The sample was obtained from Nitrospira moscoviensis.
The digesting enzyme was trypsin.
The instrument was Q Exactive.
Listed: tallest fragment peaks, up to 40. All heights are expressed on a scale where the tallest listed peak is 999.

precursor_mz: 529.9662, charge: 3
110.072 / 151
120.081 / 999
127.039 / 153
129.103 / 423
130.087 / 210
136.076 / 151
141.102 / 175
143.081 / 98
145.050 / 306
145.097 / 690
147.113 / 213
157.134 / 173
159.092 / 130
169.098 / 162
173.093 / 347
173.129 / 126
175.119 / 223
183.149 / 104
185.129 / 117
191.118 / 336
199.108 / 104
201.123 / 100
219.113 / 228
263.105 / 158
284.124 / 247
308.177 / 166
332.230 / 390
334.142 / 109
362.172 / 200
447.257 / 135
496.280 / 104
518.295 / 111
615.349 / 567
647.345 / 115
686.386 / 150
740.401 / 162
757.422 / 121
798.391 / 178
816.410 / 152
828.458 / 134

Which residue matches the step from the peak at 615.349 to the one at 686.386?
Spacing 71.037 -> alanine (A), residue mass 71.037.

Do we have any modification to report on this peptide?
Yes, modified as follows: carbamidomethylation on K14.

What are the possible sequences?
TAFDVILAAAPADK[Carbamidomethyl]K (90%)

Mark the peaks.
120.081 is imm F, 129.103 is y1-H2O, 130.087 is y1-NH3, 141.102 is AP-CO internal, 143.081 is AA internal, 145.097 is a2, 147.113 is y1, 157.134 is LA-CO internal, 169.098 is AP internal, 173.093 is b2, 185.129 is LA internal, 191.118 is AF-CO internal, 219.113 is AF internal, 263.105 is FD internal, 284.124 is PAD internal, 308.177 is y5²⁺, 332.230 is y2, 334.142 is AFD internal, 362.172 is FDV internal, 447.257 is y3, 496.280 is y14³⁺, 518.295 is y4, 615.349 is y5, 647.345 is b6, 686.386 is y6, 740.401 is y7-NH3, 757.422 is y7, 828.458 is y8